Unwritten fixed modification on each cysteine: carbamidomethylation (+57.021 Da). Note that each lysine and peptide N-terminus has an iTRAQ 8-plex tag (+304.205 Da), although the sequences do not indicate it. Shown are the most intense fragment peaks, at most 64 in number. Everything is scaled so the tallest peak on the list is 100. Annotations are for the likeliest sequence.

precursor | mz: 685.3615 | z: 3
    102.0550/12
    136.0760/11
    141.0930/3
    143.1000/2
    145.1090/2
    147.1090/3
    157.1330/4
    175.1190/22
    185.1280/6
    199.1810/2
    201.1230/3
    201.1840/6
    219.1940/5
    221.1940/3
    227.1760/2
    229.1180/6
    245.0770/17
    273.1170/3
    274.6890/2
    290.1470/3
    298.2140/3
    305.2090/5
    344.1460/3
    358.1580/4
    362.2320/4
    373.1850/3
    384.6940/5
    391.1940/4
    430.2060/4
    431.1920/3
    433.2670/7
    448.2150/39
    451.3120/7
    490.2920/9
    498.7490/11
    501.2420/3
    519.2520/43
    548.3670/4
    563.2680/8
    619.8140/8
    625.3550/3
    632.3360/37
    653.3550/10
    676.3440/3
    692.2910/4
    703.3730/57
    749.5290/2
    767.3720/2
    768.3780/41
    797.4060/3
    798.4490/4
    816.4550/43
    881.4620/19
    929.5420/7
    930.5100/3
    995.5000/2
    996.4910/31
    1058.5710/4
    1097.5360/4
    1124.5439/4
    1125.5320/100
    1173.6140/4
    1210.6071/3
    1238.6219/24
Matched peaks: 175.1190 = y1 +R, 290.1470 = y2 +D, 391.1940 = y3 +T, 448.2150 = y4 +G, 519.2520 = y5 +A, 632.3360 = y6 +L, 703.3730 = y7 +A, 816.4550 = y8 +L, 929.5420 = y9 +I, 1058.5710 = y10 +E, 1173.6140 = y11 +D, 362.2320 = b1 +G, 433.2670 = b2 +A, 490.2920 = b3 +G, 653.3550 = b4 +Y, 768.3780 = b5 +D, 881.4620 = b6 +L, 996.4910 = b7 +D, 1125.5320 = b8 +E, 1238.6219 = b9 +I, 273.1170 = y2-NH3, 373.1850 = y3-H2O, 430.2060 = y4-H2O, 431.1920 = y4-NH3, 501.2420 = y5-H2O, 798.4490 = y8-H2O, 1097.5360 = a8, 157.1330 = int(LA-CO), 185.1280 = int(LA), 199.1810 = int(IL-CO), 201.1230 = int(DL-CO), 227.1760 = int(IL), 229.1180 = int(DL), 245.0770 = int(DE), 298.2140 = int(ILA), 344.1460 = int(DLD), 358.1580 = int(LDE), 102.0550 = immonium E, 136.0760 = immonium Y
Peptide: GAGYDLDEILALAGTDR
ID confidence: 99%
Cleavages seen: 16 of 16; Order not fixed by the main ion series: none

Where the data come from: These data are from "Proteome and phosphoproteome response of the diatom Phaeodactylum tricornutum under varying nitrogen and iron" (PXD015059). Sample: Phaeodactylum tricornutum. The sample: material: cells. Enzyme: trypsin. MS/MS acquired on LTQ Orbitrap Velos.